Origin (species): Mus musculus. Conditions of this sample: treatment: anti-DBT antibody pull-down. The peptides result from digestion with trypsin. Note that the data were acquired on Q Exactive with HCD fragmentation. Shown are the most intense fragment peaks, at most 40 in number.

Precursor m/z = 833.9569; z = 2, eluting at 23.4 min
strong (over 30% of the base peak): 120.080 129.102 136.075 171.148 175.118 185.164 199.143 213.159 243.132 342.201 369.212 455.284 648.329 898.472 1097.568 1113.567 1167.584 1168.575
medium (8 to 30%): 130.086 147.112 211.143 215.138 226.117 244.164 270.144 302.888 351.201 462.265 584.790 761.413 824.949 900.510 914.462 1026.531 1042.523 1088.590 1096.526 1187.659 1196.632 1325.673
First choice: not identified
Measured neutral mass: 1665.899 Da